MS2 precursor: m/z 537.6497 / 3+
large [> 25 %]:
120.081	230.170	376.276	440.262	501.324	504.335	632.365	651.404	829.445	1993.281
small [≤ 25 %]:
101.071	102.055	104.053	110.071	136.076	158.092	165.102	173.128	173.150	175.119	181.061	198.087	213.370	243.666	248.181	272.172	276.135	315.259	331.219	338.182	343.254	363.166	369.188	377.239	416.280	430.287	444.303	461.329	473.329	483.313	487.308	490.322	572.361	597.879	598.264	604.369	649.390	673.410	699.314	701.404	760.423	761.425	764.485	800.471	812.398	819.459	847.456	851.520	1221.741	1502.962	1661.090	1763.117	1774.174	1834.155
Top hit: [+229.1629]-ISAMQSIFQK[+229.1629]
Estimated probability: 99%
Modifications: a TMT 6/10/11-plex tag on the N-terminus and a TMT 6/10/11-plex tag on K10 | Molecular formula: C67[13C]8H125N15[15N]2O19S | Theoretical neutral mass: 1609.9267 Da | Share of listed intensity explained: 58% | Bond coverage: 9 of 9 | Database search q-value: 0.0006 | From protein: Protein mab-21-like 4 (MAB21L4, Q08AI8) | Neutral mass: 1609.927 Da | Order taken from the database: none
Assignments: 501.324 b3 | 651.404 y3 | 376.276 y1 | 829.445 b6-H2O | 632.365 b4 | 120.081 Imm-F | 230.170 intact tag | 504.335 y2 | 847.456 b6 | 104.053 Imm-M | 487.308 y2-NH3 | 430.287 b2 | 101.071 Imm-Q | 760.423 b5 | 343.254 b1 | 473.329 a3 | 819.459 a6 | 851.520 y5 | 604.369 a4 | 483.313 b3-H2O | 315.259 a1 | 276.135 int FQ | 764.485 y4

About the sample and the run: The sample material stems from Homo sapiens. Conditions of this sample: material: esophageal biopsy; multiplexed: Barrett's esophagus, paired adjacent normal and non-Barrett's control biopsies. Enzyme: trypsin. Spectra were acquired on Q Exactive HF-X. The software merged each recognised isotope cluster into one peak at charge 1.